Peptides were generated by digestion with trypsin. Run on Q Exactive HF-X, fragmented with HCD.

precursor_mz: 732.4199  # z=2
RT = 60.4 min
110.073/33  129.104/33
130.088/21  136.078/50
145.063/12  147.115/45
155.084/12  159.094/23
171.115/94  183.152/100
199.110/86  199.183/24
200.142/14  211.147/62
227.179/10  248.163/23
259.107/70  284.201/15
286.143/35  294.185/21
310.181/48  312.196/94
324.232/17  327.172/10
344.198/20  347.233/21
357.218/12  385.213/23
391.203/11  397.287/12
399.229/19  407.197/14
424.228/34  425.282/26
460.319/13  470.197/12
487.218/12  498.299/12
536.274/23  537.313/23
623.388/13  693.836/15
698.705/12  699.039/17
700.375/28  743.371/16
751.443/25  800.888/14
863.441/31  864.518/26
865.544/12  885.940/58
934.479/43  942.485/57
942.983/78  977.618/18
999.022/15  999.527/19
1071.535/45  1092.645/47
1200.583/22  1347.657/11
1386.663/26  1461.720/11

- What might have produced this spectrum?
  1) SGNIDLIQYLVTK [confident, 99%]

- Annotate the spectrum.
  129.104 y1-18 | 130.088 y1-17 | 136.078 immonium Y | 145.063 b2 | 147.115 y1 | 248.163 y2 | 259.107 b3 | 347.233 y3 | 460.319 y4 | 470.197 b5-17 | 487.218 b5 | 623.388 y5 | 751.443 y6 | 977.618 y8 | 1092.645 y9
Another precursor seems to contribute: TPILGLDVWEHAYYLNYK (3+), giving 199.110 b2 | 310.181 y2 | 312.196 b3 | 424.228 y3 | 425.282 b4 | 537.313 y4 | 700.375 y5 | 863.441 y6 | 934.479 y7 | 1071.535 y8 | 1200.583 y9 | 1386.663 y10